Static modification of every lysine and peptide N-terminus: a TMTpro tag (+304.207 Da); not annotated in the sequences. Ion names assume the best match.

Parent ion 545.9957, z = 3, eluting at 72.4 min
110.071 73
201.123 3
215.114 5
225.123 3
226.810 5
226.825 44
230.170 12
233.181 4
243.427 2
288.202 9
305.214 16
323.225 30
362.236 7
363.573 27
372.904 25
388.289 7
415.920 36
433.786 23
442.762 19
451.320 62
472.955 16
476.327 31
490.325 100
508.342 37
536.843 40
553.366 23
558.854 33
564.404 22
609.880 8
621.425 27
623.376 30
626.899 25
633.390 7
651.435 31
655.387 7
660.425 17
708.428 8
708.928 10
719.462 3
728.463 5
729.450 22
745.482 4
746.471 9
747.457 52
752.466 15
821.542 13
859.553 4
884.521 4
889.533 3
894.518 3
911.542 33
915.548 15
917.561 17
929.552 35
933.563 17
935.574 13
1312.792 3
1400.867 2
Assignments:
y1 451.320
y2 508.342
y3 621.425
y4 752.466
y5 889.533
b3 660.425
b4 747.457
b5 884.521
b5^2+ 442.762
b4-18 729.450
a4 719.462
immonium H 110.071
whole tag 305.214
Possible sequences: {"ELLSHMIGK": "firm, 99%"}
Modified residues: only the fixed ones
Precursor error: -1.4 ppm
Precursor neutral mass: 1634.965 Da
Residues whose order the peaks leave open: E1-L3

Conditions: enzyme=trypsin. Instrument for these spectra: Orbitrap Fusion Lumos.